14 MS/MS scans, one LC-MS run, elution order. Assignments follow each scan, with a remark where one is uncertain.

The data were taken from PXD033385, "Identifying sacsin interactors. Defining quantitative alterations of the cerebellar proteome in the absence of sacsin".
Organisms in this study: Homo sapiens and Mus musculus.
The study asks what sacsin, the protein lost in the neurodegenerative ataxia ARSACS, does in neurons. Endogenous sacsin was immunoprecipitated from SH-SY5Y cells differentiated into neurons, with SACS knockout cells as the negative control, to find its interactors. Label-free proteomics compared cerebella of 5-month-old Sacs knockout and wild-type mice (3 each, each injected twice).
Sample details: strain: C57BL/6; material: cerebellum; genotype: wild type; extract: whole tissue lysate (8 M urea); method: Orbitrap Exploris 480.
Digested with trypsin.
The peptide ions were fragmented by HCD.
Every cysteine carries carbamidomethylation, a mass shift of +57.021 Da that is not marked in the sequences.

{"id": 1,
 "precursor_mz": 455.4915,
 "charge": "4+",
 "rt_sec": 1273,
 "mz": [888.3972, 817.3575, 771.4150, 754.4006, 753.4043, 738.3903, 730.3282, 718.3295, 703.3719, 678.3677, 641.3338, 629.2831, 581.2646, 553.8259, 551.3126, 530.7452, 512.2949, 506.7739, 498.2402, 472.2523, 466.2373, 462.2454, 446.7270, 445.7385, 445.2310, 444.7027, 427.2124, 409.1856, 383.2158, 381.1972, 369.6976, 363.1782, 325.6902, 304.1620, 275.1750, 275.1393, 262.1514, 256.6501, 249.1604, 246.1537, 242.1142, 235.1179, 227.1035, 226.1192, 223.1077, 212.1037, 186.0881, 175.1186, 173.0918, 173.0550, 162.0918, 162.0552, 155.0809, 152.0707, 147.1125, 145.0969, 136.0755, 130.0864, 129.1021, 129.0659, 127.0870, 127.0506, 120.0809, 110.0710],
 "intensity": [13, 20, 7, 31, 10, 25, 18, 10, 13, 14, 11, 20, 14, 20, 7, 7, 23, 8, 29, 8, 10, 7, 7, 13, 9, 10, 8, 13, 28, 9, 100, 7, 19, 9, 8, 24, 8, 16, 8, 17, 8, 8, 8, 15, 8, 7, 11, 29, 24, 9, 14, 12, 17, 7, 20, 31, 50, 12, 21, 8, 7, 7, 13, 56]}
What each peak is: 110.0710: imm H, 136.0755: imm Y, 175.1186: y1, 262.1514: b5-H2O²⁺, 381.1972: y9³⁺, 445.2310: b8²⁺, 466.2373: y3, 551.3126: b10²⁺, 581.2646: y4, 678.3677: b6, 718.3295: y5
Putative peptide: VLRDGHPNVLHDYQR 0.75
Observed mass: 1817.937 Da

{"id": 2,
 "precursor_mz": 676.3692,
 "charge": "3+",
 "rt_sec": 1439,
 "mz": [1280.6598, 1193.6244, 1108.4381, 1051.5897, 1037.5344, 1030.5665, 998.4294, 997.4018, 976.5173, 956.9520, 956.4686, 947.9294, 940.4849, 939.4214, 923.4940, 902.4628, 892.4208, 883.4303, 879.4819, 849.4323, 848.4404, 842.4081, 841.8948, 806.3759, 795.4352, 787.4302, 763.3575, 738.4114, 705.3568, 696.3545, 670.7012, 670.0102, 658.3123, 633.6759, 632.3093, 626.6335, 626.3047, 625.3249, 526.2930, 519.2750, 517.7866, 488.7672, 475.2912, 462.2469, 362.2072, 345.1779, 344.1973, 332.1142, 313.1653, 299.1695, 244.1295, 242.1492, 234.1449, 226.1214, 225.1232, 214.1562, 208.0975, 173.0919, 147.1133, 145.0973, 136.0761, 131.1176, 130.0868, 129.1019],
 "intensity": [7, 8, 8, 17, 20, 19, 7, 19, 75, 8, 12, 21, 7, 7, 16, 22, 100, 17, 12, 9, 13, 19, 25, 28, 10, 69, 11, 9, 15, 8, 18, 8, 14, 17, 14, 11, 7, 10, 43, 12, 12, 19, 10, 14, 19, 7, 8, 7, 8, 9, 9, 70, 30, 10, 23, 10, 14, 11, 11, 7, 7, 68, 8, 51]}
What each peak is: 129.1019: y1-H2O, 130.0868: y1-NH3, 136.0761: imm Y, 147.1133: y1, 313.1653: b5²⁺, 462.2469: b8²⁺, 488.7672: y9²⁺, 517.7866: b9-NH3²⁺, 526.2930: b9²⁺, 625.3249: b5, 670.7012: precursor-NH3³⁺, 738.4114: b6, 795.4352: b7, 879.4819: y8, 923.4940: b8, 976.5173: y9, 1051.5897: b9
Putative peptide: ARYPHLGQKPGGSDFLRK 0.90
Matched intensity: 28% | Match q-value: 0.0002 | Observed mass: 2026.086 Da | Stretches of unproven order: A1-H5, G11-R17

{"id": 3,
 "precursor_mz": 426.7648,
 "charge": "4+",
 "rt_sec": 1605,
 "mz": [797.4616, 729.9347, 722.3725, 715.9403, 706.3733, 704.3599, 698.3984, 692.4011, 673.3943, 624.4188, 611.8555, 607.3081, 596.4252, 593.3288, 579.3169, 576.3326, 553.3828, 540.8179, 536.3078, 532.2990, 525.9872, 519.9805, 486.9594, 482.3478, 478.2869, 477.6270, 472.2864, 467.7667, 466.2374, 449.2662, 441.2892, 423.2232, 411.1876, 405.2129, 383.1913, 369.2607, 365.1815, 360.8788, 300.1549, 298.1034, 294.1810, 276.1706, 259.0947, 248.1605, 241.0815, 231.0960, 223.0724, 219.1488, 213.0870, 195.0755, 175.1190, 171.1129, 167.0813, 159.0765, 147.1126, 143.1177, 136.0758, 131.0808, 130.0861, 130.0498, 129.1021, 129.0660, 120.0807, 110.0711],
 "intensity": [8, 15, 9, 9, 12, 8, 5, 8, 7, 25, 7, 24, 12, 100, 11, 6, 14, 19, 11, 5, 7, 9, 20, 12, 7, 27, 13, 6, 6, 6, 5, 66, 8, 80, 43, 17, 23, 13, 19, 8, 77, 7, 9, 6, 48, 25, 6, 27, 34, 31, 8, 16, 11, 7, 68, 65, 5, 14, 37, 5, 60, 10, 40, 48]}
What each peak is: 110.0711: imm H, 120.0807: b2-NH3²⁺, 129.1021: y1-H2O, 130.0861: y1-NH3, 147.1126: y1, 360.8788: y10³⁺, 369.2607: b3, 449.2662: b13³⁺, 472.2864: y9²⁺, 482.3478: b4, 486.9594: b14³⁺, 519.9805: b15³⁺, 532.2990: y10-NH3²⁺, 540.8179: y10²⁺, 553.3828: b5, 576.3326: y11²⁺, 596.4252: a6, 611.8555: y12²⁺, 624.4188: b6, 673.3943: b13²⁺, 715.9403: y14-H2O²⁺, 729.9347: b14²⁺
Putative peptide: RVLIAAHGNSLRGIVK 0.99
Matched intensity: 34% | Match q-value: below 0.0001 | Observed mass: 1703.030 Da | Stretches of unproven order: R1-L3, G8-G13

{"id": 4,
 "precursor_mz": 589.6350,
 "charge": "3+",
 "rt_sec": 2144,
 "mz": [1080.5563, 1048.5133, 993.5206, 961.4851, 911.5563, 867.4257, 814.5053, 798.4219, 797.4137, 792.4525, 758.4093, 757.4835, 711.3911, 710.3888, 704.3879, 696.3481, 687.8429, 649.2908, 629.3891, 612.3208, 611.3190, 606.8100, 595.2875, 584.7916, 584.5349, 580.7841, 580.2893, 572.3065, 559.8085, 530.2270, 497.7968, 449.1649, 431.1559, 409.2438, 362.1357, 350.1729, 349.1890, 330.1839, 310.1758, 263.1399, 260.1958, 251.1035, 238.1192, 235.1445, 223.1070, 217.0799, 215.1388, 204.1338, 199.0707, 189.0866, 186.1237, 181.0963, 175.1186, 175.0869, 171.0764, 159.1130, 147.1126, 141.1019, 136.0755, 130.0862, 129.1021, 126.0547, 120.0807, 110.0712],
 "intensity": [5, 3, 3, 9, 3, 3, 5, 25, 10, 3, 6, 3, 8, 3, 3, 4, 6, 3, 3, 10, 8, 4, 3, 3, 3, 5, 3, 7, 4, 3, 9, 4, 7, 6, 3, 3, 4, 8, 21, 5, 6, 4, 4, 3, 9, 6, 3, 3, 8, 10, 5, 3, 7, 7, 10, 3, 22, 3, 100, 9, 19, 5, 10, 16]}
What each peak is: 120.0807: imm F, 136.0755: imm Y, 175.1186: y1, 235.1445: a2, 263.1399: b2, 559.8085: y10²⁺, 580.7841: b10²⁺, 649.2908: b5, 687.8429: b12²⁺
Putative peptide: VYRDDIGRNAVDAFR 0.90
Matched intensity: 28% | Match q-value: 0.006 | Observed mass: 1765.883 Da | Stretches of unproven order: V1-Y2, R3-D5, I6-A10, V11-D12, A13-F14

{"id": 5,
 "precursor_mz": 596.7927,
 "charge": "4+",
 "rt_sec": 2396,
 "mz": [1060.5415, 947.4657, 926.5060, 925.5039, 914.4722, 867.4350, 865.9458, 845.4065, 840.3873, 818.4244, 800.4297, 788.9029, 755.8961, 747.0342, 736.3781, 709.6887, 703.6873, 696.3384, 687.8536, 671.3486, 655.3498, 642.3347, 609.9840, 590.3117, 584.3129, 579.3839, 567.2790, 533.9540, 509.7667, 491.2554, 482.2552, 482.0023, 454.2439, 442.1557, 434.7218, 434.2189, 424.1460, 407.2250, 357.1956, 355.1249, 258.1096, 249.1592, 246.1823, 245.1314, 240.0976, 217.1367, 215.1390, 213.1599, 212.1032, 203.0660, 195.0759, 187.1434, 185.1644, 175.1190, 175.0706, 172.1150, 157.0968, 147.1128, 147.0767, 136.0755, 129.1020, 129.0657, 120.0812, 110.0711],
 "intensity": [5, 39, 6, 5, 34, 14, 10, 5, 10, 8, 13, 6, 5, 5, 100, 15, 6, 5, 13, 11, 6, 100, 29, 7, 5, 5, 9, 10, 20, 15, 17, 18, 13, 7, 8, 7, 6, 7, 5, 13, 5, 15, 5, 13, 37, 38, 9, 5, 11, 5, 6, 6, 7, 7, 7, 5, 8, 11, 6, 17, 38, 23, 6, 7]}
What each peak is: 129.0657: internal GA, 175.0706: internal DS-CO, 175.1190: y1, 203.0660: internal DS, 240.0976: b2-H2O, 258.1096: b2, 355.1249: b3-H2O, 357.1956: internal PMK, 442.1557: b4-H2O, 491.2554: y14³⁺, 509.7667: y9²⁺, 533.9540: y15³⁺, 567.2790: y10²⁺, 609.9840: y17³⁺, 642.3347: y18³⁺, 671.3486: y19³⁺, 687.8536: y13²⁺, 709.6887: y20³⁺, 736.3781: y14²⁺, 800.4297: y15²⁺, 865.9458: y16²⁺, 914.4722: y17²⁺
Putative peptide: EQDSPPMKPGALDAIREETGSR 0.99
Matched intensity: 53% | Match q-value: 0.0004 | Protein: Reticulon-1 (Rtn1, Q8K0T0) | Position in protein: 484-505 | Organism: Mus musculus | Observed mass: 2383.142 Da | Stretches of unproven order: E1-Q2, G10-L12, A14-S21

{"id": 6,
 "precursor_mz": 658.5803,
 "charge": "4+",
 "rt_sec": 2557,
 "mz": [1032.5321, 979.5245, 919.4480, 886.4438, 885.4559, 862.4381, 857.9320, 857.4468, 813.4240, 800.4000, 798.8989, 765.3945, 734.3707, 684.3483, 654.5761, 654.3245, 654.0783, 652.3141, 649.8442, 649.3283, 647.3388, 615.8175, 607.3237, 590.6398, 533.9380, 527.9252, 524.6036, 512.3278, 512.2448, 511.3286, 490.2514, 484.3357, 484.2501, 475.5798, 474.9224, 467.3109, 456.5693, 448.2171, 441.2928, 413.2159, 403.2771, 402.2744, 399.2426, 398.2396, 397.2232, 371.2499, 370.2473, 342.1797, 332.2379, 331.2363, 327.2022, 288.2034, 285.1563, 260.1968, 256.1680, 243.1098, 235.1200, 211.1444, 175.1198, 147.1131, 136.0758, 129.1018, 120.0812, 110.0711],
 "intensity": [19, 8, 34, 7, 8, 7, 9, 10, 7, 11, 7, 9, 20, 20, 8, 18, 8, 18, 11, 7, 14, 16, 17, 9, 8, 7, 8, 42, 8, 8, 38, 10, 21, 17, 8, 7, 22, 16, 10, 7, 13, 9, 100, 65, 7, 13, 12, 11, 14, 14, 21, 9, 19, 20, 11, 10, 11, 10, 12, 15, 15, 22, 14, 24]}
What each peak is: 110.0711: imm H, 136.0758: imm Y, 175.1198: y1, 285.1563: b5²⁺, 288.2034: y2, 399.2426: y3-H2O, 456.5693: b11³⁺, 490.2514: b12³⁺, 533.9380: b13³⁺, 590.6398: b15³⁺, 615.8175: b10²⁺, 647.3388: y5, 654.0783: precursor-H2O⁴⁺, 654.3245: precursor-NH3⁴⁺, 654.5761: precursor-NH3⁴⁺ iso1, 684.3483: b11²⁺, 734.3707: y6, 800.4000: b13²⁺, 862.4381: y7, 885.4559: b15²⁺, 919.4480: y8, 1032.5321: y9
Putative peptide: NRLGQYRNEVHTMLGQSTEEIR 0.99
Matched intensity: 44% | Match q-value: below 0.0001 | Protein: Apolipoprotein E (Apoe, P08226) | Position in protein: 123-144 | Organism: Mus musculus | Observed mass: 2630.292 Da | Stretches of unproven order: N1-Q5, Y6-V10, T18-E20

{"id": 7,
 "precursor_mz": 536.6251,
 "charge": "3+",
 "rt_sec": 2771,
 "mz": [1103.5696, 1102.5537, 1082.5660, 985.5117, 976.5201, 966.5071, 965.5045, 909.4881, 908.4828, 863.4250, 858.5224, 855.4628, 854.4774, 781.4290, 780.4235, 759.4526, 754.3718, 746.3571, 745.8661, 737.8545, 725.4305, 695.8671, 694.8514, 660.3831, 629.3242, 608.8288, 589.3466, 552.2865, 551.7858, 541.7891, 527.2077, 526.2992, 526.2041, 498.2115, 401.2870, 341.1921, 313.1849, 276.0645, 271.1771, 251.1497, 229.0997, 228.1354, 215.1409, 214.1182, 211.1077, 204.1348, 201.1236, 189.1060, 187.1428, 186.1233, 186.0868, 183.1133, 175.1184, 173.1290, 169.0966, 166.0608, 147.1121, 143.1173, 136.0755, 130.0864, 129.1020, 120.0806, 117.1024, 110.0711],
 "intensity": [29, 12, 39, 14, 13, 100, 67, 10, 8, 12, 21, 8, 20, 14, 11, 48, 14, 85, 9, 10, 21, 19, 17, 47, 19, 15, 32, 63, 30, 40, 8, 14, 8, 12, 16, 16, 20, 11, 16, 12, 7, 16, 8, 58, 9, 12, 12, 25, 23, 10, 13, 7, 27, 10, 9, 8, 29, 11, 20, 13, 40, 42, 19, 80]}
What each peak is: 110.0711: imm H, 129.1020: y1-H2O, 130.0864: y1-NH3, 147.1121: y1, 186.0868: internal GAG, 186.1233: y2-H2O, 204.1348: y2, 211.1077: b2-NH3, 228.1354: b2, 341.1921: y3, 526.2992: b6, 541.7891: y10²⁺, 725.4305: y7, 854.4774: y8, 985.5117: y9, 1082.5660: y10
Putative peptide: VQGAGLPMESAILHGK 0.99
Matched intensity: 26% | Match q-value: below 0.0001 | Protein: Transforming growth factor-beta receptor-associated protein 1 (Tgfbrap1, Q3UR70) | Position in protein: 660-675 | Organism: Mus musculus | Observed mass: 1606.853 Da | Stretches of unproven order: V1-Q2, G3-L6, S10-L13

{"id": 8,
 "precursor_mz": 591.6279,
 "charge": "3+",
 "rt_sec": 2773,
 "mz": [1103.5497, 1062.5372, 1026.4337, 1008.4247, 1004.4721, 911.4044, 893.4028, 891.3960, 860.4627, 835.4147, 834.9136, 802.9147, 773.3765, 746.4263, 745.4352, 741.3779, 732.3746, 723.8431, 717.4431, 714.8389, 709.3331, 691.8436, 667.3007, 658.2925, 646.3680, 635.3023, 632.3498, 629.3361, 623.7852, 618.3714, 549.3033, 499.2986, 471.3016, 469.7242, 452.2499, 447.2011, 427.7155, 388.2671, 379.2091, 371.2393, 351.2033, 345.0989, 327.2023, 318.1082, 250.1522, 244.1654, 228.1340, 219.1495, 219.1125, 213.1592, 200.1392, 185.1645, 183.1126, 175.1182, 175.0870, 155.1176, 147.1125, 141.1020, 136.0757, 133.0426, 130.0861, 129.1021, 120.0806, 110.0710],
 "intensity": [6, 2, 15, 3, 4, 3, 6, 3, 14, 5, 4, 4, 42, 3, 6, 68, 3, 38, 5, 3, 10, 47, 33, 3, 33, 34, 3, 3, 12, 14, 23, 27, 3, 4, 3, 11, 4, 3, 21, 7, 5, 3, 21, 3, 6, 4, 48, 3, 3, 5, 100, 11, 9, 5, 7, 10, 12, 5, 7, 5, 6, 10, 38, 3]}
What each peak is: 120.0806: imm F, 175.1182: y1, 185.1645: internal IV-CO, 200.1392: a2, 213.1592: internal IV, 228.1340: b2, 327.2023: b3, 379.2091: y3, 623.7852: y11²⁺, 635.3023: y12-CH4SO²⁺, 658.2925: y12-H2O²⁺, 667.3007: y12²⁺, 691.8436: y13-CH4SO²⁺, 714.8389: y13-H2O²⁺, 723.8431: y13²⁺, 741.3779: y14-CH4SO²⁺, 773.3765: y14²⁺
Putative peptide: NIVLSGGSTM(ox)FRDFGR 0.90
Matched intensity: 61% | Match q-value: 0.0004 | Observed mass: 1771.862 Da | Stretches of unproven order: N1-I2, G6-D13, F14-G15

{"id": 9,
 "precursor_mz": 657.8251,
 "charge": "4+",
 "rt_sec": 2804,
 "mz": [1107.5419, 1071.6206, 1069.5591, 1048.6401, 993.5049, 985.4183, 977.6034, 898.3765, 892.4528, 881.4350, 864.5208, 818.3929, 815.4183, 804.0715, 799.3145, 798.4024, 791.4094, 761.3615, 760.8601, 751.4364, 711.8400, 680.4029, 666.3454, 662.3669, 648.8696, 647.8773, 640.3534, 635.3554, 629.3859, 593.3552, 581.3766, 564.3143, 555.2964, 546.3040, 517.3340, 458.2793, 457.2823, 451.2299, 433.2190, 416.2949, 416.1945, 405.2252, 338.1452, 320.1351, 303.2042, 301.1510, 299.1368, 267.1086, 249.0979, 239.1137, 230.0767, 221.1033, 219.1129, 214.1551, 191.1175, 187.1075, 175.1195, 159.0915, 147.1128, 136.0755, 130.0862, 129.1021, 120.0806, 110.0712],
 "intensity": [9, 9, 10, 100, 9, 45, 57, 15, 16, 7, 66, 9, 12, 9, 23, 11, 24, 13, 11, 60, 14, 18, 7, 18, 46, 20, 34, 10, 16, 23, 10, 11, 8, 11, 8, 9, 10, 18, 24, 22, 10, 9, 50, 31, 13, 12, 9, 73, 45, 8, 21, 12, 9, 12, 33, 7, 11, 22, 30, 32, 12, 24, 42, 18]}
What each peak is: 110.0712: imm H, 120.0806: imm F, 129.1021: y1-H2O, 130.0862: y1-NH3, 147.1128: y1, 159.0915: imm W, 191.1175: a2, 219.1129: b2, 416.2949: y3, 662.3669: y5, 711.8400: b12²⁺, 760.8601: y13²⁺, 761.3615: b13²⁺, 791.4094: y6, 804.0715: y20³⁺, 818.3929: b14²⁺, 892.4528: y7, 993.5049: y8, 1107.5419: y9
Putative peptide: AFWDVHRPVPGCVNTTEMDIRK 0.90
Matched intensity: 25% | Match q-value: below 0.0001 | Observed mass: 2627.271 Da | Stretches of unproven order: A1-F2, W3-V9, P10-C12, M18-D19, I20-R21
Probably co-isolated: EHALLAYTLGVK, charge 2, m/z 657.87; its peaks: 267.1086: b2, 303.2042: y3, 338.1452: b3, 451.2299: b4, 517.3340: y5, 564.3143: b5, 635.3554: b6, 751.4364: y7, 864.5208: y8, 977.6034: y9, 1048.6401: y10

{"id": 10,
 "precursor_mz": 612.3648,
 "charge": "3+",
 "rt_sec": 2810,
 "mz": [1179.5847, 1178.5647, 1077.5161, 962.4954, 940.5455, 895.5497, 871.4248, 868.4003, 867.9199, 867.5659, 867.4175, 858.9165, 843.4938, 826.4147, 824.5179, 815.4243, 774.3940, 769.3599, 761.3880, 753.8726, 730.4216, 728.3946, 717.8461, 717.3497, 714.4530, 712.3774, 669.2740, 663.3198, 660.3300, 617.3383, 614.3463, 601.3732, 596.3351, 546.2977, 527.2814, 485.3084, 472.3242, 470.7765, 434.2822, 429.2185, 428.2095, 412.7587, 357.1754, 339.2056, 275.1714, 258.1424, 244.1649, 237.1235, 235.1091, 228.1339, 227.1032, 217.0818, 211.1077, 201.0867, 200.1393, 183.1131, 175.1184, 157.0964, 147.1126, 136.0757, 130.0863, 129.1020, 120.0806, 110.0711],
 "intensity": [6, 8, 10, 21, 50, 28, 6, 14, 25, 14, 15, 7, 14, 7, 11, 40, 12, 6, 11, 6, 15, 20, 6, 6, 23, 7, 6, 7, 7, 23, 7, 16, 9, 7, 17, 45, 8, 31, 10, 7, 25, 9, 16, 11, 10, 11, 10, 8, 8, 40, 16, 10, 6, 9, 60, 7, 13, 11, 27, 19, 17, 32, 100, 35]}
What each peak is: 175.1184: y1, 412.7587: b9²⁺, 470.7765: y8²⁺, 472.3242: y4, 601.3732: y5, 714.4530: y6, 730.4216: b15-NH3²⁺, 824.5179: b9, 843.4938: y7, 895.5497: b10, 940.5455: y8
Putative peptide: KRALIAGGGAPEIELALR 0.90
Matched intensity: 20% | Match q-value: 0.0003 | Observed mass: 1834.073 Da | Stretches of unproven order: K1-G9, L15-L17

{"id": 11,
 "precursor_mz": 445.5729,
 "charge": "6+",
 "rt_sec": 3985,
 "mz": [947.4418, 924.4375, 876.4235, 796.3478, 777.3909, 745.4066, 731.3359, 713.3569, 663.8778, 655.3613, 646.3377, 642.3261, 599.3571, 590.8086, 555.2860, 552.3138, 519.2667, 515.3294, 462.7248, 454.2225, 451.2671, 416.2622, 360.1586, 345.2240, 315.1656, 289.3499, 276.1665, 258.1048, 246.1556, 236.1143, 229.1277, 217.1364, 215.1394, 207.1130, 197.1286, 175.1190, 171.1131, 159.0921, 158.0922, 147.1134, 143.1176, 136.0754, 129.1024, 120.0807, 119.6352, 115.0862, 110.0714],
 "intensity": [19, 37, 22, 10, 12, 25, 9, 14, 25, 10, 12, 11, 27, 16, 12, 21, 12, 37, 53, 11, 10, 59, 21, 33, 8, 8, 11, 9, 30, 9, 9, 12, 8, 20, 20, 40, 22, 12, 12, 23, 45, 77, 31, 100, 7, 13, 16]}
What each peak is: 110.0714: imm H, 136.0754: imm Y, 143.1176: internal AV-CO, 158.0922: y1-NH3, 171.1131: internal AV, 175.1190: y1, 229.1277: y2-NH3, 246.1556: y2, 345.2240: y3, 416.2622: y4, 462.7248: b8²⁺, 515.3294: y5, 519.2667: b9²⁺, 599.3571: y11²⁺, 655.3613: y12-NH3²⁺, 663.8778: y12²⁺, 745.4066: y13²⁺, 924.4375: b8
Putative peptide: KHEAIETDIAAYEERVQAVVAVAR 0.90
Matched intensity: 54% | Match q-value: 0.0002 | Observed mass: 2667.394 Da | Stretches of unproven order: K1-D8, E14-V19

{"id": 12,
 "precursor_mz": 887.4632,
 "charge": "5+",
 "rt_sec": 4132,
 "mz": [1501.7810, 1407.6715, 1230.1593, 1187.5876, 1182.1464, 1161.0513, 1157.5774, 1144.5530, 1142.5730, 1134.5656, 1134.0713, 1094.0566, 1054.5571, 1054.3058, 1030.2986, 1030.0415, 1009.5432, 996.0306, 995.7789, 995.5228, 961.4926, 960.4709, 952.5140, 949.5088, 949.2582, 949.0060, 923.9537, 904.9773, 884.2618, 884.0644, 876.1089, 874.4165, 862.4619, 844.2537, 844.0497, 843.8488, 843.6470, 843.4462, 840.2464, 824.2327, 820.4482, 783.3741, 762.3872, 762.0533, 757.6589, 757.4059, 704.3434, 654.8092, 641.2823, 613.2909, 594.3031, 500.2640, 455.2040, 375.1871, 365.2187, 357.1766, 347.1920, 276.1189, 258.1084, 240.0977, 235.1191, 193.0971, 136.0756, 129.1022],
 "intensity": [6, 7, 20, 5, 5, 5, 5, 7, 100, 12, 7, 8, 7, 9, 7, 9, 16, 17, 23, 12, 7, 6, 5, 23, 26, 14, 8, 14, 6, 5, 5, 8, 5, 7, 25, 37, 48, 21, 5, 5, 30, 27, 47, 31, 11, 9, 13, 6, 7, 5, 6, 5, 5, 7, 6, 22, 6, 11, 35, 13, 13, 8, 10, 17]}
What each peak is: 129.1022: y1-H2O, 136.0756: imm Y, 193.0971: a2, 455.2040: b4, 500.2640: y9²⁺, 613.2909: a5, 641.2823: b5, 654.8092: b11²⁺, 704.3434: b12²⁺, 820.4482: y22³⁺, 843.4462: y38⁵⁺, 843.6470: y38⁵⁺ iso1, 843.8488: y38⁵⁺ iso2, 844.0497: y38⁵⁺ iso3, 862.4619: y8, 874.4165: b16²⁺, 884.0644: precursor-NH3⁵⁺, 884.2618: precursor-NH3⁵⁺ iso1, 904.9773: y16²⁺, 923.9537: b17²⁺, 952.5140: y17-H2O²⁺, 1009.5432: y28³⁺, 1157.5774: y11, 1230.1593: y22²⁺, 1407.6715: b12
Putative peptide: GYPHWPARVDEVPDGAVKPPTNKLPIFFFGTHETAFLGPK 0.90
Matched intensity: 37% | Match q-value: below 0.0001 | Observed mass: 4432.280 Da | Stretches of unproven order: G1-Y2, P3-H4, P6-E11, P13-A16, P19-L24, P25-F29, G30-T31, E33-K40

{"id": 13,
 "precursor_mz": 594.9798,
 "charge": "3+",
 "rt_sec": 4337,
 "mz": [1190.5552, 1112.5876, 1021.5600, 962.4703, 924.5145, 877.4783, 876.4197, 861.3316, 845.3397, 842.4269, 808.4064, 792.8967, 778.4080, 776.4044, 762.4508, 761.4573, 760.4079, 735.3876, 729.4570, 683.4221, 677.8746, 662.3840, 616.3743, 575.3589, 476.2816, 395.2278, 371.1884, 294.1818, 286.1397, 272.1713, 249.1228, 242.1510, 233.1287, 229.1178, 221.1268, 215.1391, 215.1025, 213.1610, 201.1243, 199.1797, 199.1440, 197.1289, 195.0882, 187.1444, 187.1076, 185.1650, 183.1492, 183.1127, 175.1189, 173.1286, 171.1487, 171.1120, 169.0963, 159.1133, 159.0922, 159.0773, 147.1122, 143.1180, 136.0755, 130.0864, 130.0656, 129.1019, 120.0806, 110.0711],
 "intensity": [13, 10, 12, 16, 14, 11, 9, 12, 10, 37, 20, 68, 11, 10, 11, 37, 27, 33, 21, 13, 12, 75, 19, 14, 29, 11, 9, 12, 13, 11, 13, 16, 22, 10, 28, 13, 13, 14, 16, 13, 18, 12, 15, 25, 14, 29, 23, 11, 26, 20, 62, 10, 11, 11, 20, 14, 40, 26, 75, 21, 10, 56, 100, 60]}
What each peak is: 120.0806: imm F, 129.1019: y1-H2O, 130.0864: y1-NH3, 147.1122: y1, 171.1487: a2, 199.1440: b2, 294.1818: y2, 395.2278: y3, 677.8746: y11²⁺, 735.3876: y12²⁺, 792.8967: y13²⁺, 842.4269: y14²⁺, 1112.5876: y9
Putative peptide: VVDDELATRFLETFK 0.99
Matched intensity: 33% | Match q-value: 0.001 | Protein: Pyruvate dehydrogenase protein X component, mitochondrial (Pdhx, Q8BKZ9) | Position in protein: 477-491 | Organism: Mus musculus | Observed mass: 1781.918 Da | Stretches of unproven order: E5-L6, A7-E12

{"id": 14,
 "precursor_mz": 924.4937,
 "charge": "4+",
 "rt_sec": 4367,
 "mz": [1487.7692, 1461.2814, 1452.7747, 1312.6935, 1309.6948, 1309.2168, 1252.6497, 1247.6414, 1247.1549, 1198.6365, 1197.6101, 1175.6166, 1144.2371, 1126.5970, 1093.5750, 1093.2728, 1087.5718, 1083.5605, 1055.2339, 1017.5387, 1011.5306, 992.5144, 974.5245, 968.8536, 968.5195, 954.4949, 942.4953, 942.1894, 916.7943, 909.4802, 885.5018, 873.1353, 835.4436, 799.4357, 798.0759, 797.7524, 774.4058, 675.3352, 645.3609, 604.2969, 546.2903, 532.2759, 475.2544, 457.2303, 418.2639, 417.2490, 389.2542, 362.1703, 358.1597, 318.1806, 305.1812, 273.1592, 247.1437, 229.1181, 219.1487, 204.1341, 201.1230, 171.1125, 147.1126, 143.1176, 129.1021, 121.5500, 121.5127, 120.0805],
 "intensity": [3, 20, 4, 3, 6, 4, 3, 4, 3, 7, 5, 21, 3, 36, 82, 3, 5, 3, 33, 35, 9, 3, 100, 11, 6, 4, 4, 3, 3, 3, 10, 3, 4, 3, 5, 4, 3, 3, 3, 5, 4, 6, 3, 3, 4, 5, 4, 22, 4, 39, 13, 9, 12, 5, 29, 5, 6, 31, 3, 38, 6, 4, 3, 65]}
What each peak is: 120.0805: imm F, 129.1021: y1-H2O, 143.1176: a2, 147.1126: y1, 171.1125: b2, 201.1230: y4-NH3²⁺, 204.1341: y2, 219.1487: internal VF-CO, 229.1181: internal DL, 247.1437: internal VF, 305.1812: y3, 318.1806: b3, 358.1597: internal DLE, 362.1703: internal FVD, 389.2542: a4, 417.2490: b4, 418.2639: y4, 457.2303: internal VDLE, 475.2544: internal FVDL, 532.2759: b5, 645.3609: b6, 774.4058: b7, 799.4357: y20³⁺, 885.5018: y8, 954.4949: b9-H2O, 974.5245: y25³⁺, 1017.5387: y26³⁺, 1055.2339: y27³⁺, 1093.5750: y28³⁺, 1126.5970: y29³⁺, 1175.6166: y30³⁺, 1198.6365: y20²⁺, 1247.1549: y21-H2O²⁺, 1247.6414: y21-NH3²⁺, 1312.6935: y22²⁺, 1452.7747: y25-NH3²⁺, 1461.2814: y25²⁺
Putative peptide: AVFVDLEPTVIDEIRNGPYRQLFHPEQLITGK 0.90
Matched intensity: 85% | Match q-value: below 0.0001 | Protein: Tubulin alpha-4A chain (TUBA4A, P68366) | Position in protein: 65-96 | Organism: Homo sapiens | Observed mass: 3693.946 Da | Stretches of unproven order: A1-V2, P8-V10, I11-D12, E13-H24, P25-L28